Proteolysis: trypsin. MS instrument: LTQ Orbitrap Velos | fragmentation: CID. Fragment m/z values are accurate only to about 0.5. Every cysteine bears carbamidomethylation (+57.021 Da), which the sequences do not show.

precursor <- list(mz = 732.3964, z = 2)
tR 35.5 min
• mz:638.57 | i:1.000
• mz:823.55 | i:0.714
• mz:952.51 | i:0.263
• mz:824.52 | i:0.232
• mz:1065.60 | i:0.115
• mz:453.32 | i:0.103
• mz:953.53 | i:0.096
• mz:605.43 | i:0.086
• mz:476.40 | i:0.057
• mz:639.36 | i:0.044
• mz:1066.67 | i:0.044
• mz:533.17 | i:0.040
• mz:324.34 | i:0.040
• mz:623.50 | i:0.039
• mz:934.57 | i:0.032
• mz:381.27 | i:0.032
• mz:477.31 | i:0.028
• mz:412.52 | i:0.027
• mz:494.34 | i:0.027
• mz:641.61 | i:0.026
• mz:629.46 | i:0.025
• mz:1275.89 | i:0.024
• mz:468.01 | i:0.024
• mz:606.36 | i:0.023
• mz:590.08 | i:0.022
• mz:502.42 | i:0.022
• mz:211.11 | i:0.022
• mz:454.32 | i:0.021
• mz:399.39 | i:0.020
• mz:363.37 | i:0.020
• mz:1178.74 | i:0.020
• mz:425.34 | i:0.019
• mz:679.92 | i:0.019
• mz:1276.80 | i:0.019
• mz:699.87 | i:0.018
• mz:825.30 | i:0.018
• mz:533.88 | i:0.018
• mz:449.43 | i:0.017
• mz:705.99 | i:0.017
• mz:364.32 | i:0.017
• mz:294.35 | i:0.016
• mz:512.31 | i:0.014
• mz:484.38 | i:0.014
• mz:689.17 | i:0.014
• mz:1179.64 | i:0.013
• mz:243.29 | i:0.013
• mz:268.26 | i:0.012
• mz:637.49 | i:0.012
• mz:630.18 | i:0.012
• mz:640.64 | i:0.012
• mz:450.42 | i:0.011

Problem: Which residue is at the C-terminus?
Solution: Arginine (R)

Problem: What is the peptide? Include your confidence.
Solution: STPLLEPSHEVVR (confidence 99%)

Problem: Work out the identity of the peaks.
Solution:
381.27 → b4-H2O
412.52 → y7++
468.01 → y8-H2O++
494.34 → b5-H2O
502.42 → y4
590.08 → y10++
623.50 → b6-H2O
629.46 → y11-H2O++
638.57 → y11++
641.61 → b6
823.55 → y7
824.52 → y7 isotope
952.51 → y8
953.53 → y8 isotope
1065.60 → y9
1066.67 → y9 isotope
1275.89 → y11
1276.80 → y11 isotope

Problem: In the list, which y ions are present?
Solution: y4, y7, y8, y9, y10 and y11.

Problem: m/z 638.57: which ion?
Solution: The peak at m/z 638.57 comes from y11++, that is, the last 11 residues (PLLEPSHEVVR), charge 2+.

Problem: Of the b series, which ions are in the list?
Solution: b6.

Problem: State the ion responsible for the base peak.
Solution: The signal at m/z 638.57 is annotated y11++: the last 11 residues (PLLEPSHEVVR), charge 2+.